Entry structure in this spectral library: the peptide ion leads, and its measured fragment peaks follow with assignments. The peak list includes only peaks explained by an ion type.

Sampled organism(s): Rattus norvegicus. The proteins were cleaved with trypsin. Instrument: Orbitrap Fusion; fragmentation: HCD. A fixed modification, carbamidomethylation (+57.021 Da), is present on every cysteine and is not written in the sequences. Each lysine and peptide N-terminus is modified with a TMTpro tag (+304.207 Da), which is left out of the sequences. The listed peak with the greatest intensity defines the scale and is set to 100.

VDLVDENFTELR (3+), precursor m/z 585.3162
519.311 100 b2
632.395 49 b3
175.119 23 y1
288.203 22 y2
120.081 16 imm F
518.293 15 y4
404.284 13 b1
779.406 13 y6
665.363 11 y5
846.490 11 b5
604.400 11 a3
158.093 9 y1-NH3
1023.476 9 y8
245.077 8 int. DE
217.082 8 int. DE-CO
908.448 8 y7
731.464 7 b4
417.247 6 y3
1006.450 6 y8-NH3
271.177 5 y2-NH3
376.288 5 a1
234.124 5 int. NF-CO
762.379 4 y6-NH3
305.215 4 whole tag
231.098 4 int. TE
215.103 4 int. VD
262.119 3 int. NF
891.425 3 y7-NH3
890.436 2 y7-H2O
359.120 1 int. DEN
341.110 1 int. DEN-H2O
344.182 1 int. TEL
500.282 1 y4-H2O
399.236 1 y3-H2O
187.108 1 int. VD-CO
Confidence in the match: 99%

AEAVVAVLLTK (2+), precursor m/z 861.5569
675.401 100 b4
845.507 97 b6
576.332 95 b3
774.469 81 b5
552.369 45 y2
944.576 44 b7
505.295 42 b2
451.321 41 y1
376.252 39 b1
305.215 32 whole tag
665.452 31 y3
778.538 22 y4
647.407 22 a4
348.257 19 a1
1057.660 15 b8
477.301 13 a2
548.337 12 a3
948.646 12 y6
270.182 10 int. AVV
877.607 7 y5
1047.710 6 y7
Confidence in the match: 99%

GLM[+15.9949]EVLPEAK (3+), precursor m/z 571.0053
751.399 100 b4
475.321 100 b2
522.358 71 y2
748.454 58 y4
687.401 49 b4-CH4SO
199.108 42 int. PE-CO
451.321 41 y1
622.357 41 b3
651.401 35 y3
227.103 27 int. PE
850.467 24 b5
362.236 21 b1
374.730 19 y4(2+)
558.358 16 b3-CH4SO
786.469 16 b5-CH4SO
723.404 16 a4
305.215 13 whole tag
447.326 12 a2
277.086 11 int. M[+15.9949]E
822.472 10 a5
633.391 7 y3-H2O
298.140 6 int. PEA
259.075 5 int. M[+15.9949]E-H2O
899.554 4 b6-CH4SO
861.538 4 y5
365.725 3 y4-H2O(2+)
183.149 3 int. LP-CO
963.553 3 b6
211.144 2 int. LP
730.442 2 y4-H2O
Confidence in the match: 99%

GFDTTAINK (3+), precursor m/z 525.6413
624.332 100 b3
565.364 98 y2
451.321 60 y1
509.305 53 b2
305.215 43 whole tag
362.236 40 b1
808.416 29 b5-H2O
725.380 28 b4
826.426 26 b5
707.369 25 b4-H2O
120.081 23 imm F
481.310 17 a2
678.448 15 y3
548.337 9 y2-NH3
897.461 5 b6
879.450 4 b6-H2O
Confidence in the match: 99%